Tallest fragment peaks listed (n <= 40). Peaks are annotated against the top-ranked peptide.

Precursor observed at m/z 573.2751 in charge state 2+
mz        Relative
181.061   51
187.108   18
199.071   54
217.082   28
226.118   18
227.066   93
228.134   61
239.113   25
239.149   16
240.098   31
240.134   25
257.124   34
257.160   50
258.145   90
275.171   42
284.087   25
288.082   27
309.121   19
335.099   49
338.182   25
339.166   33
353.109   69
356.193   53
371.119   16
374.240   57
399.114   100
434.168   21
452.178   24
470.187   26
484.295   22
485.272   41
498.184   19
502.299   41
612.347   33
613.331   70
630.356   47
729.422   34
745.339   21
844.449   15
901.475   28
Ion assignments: 275.171 [y2 +QK]; 374.240 [y3 +V]; 502.299 [y4 +Q]; 630.356 [y5 +Q]; 729.422 [y6 +V]; 844.449 [y7 +D]; 901.475 [y8 +G]; 257.160 [y2-18]; 258.145 [y2-17]; 485.272 [y4-17]; 613.331 [y5-17]; 227.066 [b2-18]; 284.087 [b3-18]; 399.114 [b4-18]; 498.184 [b5-18]; 217.082 [a2]; 228.134 [VQ internal]; 257.124 [QQ internal]; 288.082 [DGD internal]; 356.193 [VQQ internal]
Proposed sequence: EDGDVQQVQK, 99%
Modified residues: none
Monoisotopic mass: 1144.5360 Da
Error: -0.3 ppm
Matched intensity: 61%
Bonds covered: 7 of 9
Order taken from the database: E1-D2, Q9-K10

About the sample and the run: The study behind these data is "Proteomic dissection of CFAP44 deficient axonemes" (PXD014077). The biological material was derived from Leishmania mexicana MHOM/GT/2001/U1103. Experimental condition: strain: MHOM/GT/2001/U1103 Cas9 T7; material: flagellar skeletons (axonemes) of promastigotes; genotype: parental (Cas9 T7); extract: detergent- and salt-insoluble flagellar skeleton fraction. The peptides result from digestion with trypsin. Measured on Q Exactive (HCD).